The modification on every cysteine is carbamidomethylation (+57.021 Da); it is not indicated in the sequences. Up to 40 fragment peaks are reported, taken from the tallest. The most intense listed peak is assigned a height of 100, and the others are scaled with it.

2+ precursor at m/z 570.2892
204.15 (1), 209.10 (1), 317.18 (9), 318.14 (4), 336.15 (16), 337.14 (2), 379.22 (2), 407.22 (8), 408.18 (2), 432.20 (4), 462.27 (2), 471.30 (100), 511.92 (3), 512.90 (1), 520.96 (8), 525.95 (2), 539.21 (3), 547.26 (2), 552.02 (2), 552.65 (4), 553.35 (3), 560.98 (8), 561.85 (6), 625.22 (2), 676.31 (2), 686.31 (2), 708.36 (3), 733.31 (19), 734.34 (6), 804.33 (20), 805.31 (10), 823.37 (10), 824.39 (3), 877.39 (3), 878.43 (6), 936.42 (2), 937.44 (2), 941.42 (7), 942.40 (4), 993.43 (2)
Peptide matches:
* VVHAGEDDLGK: almost certain, 99%
PTMs: none; Theoretical neutral mass: 1138.5619 Da; Intensity explained: 80%; Cleavages seen: 8 of 10; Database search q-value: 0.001; Termini: one end was not made by the enzyme
Fragment assignments: {"y2+": 204.15, "y3+": 317.18, "b3+": 336.15, "b4+": 407.22, "b4+ isotope": 408.18, "y4+": 432.20, "y9++": 471.30, "y10++": 520.96, "precursor-H2O++": 560.98, "b7+": 708.36, "y7+": 733.31, "y7+ isotope": 734.34, "y8+": 804.33, "b8+": 823.37, "b8+ isotope": 824.39, "b9+": 936.42, "b9+ isotope": 937.44, "y9+": 941.42, "y9+ isotope": 942.40, "b10+": 993.43}

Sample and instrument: Derived from Mus musculus. Sample conditions: material: aortic arch; genotype: Ldlr knockout; medium: high-fat diet; time: 15 weeks of treatment; treatment: control antisense oligonucleotide (ASO-CT). Protease used: trypsin. Spectra were recorded on Orbitrap Fusion Lumos using CID fragmentation. Fragment m/z values are accurate only to about 0.5.